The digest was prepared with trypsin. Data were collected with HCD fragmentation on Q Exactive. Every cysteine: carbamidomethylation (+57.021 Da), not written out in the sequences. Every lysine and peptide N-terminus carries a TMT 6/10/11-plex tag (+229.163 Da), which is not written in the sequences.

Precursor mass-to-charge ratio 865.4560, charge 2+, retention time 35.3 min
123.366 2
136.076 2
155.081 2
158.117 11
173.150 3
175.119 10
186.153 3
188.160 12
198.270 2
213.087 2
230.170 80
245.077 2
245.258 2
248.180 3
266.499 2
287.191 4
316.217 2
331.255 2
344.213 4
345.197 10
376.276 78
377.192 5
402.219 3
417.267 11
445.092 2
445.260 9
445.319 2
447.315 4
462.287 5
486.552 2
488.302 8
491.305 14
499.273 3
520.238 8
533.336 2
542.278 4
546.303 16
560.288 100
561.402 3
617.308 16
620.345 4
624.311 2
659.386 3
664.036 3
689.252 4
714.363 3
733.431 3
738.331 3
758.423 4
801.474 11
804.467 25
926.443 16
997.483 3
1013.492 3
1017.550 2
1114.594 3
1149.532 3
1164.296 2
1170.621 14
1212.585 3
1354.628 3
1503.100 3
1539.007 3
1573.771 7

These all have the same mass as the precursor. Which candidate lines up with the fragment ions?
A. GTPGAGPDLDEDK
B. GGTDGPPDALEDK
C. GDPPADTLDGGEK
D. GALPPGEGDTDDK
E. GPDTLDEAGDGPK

B, sequence GGTDGPPDALEDK.

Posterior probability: 99%
Identified fragments:
560.288,b4
230.170,tag ion
376.276,y1
804.467,y5
926.443,b8
617.308,b5
1170.621,y9
491.305,y2
417.267,a3
445.260,b3
620.345,y3
542.278,b4-H2O
287.191,b1
344.213,b2
997.483,b9
733.431,y4
1354.628,b12
714.363,b6
213.087,internal PD
316.217,a2
245.077,internal ED
155.081,internal GP